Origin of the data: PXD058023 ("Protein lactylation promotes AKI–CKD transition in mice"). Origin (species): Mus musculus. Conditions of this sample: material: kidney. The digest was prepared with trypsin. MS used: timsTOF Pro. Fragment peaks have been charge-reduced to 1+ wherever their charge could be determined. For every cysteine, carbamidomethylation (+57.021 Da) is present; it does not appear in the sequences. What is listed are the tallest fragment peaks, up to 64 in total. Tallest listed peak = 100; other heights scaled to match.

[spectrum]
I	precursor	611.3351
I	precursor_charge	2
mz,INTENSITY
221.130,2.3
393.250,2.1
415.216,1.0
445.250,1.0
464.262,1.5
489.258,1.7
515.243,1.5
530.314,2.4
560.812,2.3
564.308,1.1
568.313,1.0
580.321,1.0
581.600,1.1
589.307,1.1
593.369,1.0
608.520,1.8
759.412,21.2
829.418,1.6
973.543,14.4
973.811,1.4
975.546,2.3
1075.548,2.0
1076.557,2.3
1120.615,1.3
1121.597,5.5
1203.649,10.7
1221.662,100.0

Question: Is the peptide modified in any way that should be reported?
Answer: Yes. To be listed: hydroxyisobutyrylation on K3.

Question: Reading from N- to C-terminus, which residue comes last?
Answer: K (lysine).

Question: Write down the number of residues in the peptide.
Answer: Length: 9 residues.

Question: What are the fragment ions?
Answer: 393.250 (y3), 530.314 (y4), 759.412 (y6), 973.543 (y7), 1120.615 (y8), 560.812 (y8(2+)), 564.308 (b4), 829.418 (b6), 415.216 (b6(2+)), 1075.548 (b8), 445.250 (b3-H2O), 221.130 (a2), 1221.662 (p), 1076.557 (b8 M+1)

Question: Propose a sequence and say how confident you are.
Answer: TFK(hib)TQHFVK
Confidence: 90%

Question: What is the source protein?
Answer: UDP-glucuronosyltransferase 1-2 (Ugt1a2, P70691), residues 99 to 107.

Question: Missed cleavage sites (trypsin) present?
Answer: There are none.

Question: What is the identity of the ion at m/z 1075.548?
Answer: The peak at m/z 1075.548 is the ion b8, which here means the first 8 residues (TFKTQHFV), charge 1+.